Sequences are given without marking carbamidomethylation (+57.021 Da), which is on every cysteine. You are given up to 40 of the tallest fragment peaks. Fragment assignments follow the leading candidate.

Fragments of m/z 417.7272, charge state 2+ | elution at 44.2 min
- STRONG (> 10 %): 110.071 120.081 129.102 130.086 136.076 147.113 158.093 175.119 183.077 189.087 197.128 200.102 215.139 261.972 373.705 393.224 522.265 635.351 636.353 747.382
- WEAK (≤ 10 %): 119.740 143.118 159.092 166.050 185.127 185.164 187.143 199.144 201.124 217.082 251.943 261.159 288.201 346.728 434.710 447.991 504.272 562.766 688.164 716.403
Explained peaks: 175.119 (y1 +R), 393.224 (y3 +AF), 522.265 (y4 +E), 635.351 (y5 +I), 200.102 (b2 +AQ), 158.093 (y1-NH3), 183.077 (b2-NH3), 120.081 (immonium F)
Proposed peptides:
* AQIEAFR: 90%
Calculated mass: 833.4396 Da
Error: +0.4 ppm
Matched intensity: 39%
Bonds covered: 4 of 6
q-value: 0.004
Protein match: Dynein axonemal heavy chain 7 (Dhc36C, A0A6H2EJG3)
Residues: 818-824
Species: Drosophila melanogaster
Precursor neutral mass: 833.440 Da
Order not fixed by the main ion series: A1-Q2, A5-F6

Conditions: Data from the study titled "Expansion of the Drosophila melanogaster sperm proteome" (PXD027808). The sample was sourced from Drosophila melanogaster. Recorded for this sample: strain: w1118; material: sperm from seminal vesicles; time: 7 days old; medium: cornmeal medium. The proteins had been digested by trypsin. Run on Q Exactive.